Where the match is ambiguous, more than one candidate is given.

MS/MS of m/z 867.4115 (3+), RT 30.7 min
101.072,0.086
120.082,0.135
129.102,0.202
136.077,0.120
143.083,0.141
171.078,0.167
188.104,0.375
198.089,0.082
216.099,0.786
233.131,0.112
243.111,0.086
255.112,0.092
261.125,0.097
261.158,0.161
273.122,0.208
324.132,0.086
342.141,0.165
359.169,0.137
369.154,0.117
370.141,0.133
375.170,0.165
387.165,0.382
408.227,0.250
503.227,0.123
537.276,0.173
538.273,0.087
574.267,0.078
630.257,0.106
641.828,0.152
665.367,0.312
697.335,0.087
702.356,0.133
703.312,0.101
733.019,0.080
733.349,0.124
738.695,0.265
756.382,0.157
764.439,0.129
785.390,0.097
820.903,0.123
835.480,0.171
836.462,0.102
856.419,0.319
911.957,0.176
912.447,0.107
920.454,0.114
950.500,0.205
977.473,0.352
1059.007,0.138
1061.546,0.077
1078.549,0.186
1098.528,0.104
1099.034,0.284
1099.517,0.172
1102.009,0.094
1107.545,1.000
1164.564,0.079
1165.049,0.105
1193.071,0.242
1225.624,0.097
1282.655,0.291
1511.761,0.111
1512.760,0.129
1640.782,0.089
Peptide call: NTGNPYNQAETQGFQDAVKEFGGK
Match confidence: confident, 99%
Elemental formula: C112H166N32O40; Calculated mass: 2599.1939 Da; Mass error: +7.2 ppm; Backbone bonds with an ion: 19 of 23; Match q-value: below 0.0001; From protein: Rhamnose ABC transporter, rhamnose-binding protein (DEACI_1981, A0A8S0Y2X0); Position in protein: 55-78; Organism: Acididesulfobacillus acetoxydans; Precursor neutral mass: 2599.213 Da; Residues the ladder does not order: N1-T2, T11-Q12, G22-K24
Matched peaks: 101.072 immonium Q | 120.082 immonium F | 129.102 y1-18 | 136.077 immonium Y | 188.104 a2 | 198.089 b2-18 | 216.099 b2 | 233.131 int. PY-28 | 243.111 int. NQ | 255.112 b3-18 | 261.125 int. PY | 261.158 y3 | 273.122 b3 | 359.169 a4 | 369.154 b4-18 | 370.141 b4-17 | 375.170 int. NPY | 387.165 b4 | 408.227 y4 | 503.227 int. PYNQ | 537.276 y5 | 574.267 int. PYNQA | 630.257 b6-17 | 641.828 y12^2 | 665.367 y6 | 703.312 int. PYNQAE | 756.382 y14^2 | 764.439 y7 | 820.903 y15^2 | 835.480 y8 | 856.419 y16^2 | 920.454 y17^2 | 950.500 y9 | 977.473 y18^2 | 1059.007 y19^2 | 1061.546 y10-17 | 1078.549 y10 | 1098.528 y20-18^2 | 1099.034 y20-17^2 | 1107.545 y20^2 | 1164.564 y21^2 | 1193.071 y22^2 | 1225.624 y11 | 1282.655 y12 | 1511.761 y14 | 1512.760 y14 M+1 | 1640.782 y15

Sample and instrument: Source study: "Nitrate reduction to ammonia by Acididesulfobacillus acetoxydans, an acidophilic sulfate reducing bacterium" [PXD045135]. Sample source (organism): Acididesulfobacillus acetoxydans. The sample: strain: DSM 29876; material: cells; medium: anoxic basal medium with glycerol and yeast extract; time: mid-exponential phase; treatment: nitrate as electron acceptor (20 mM nitrate). Digestion of the proteins employed trypsin. The measurements used Orbitrap Exploris 480 as the mass spectrometer and HCD for fragmentation.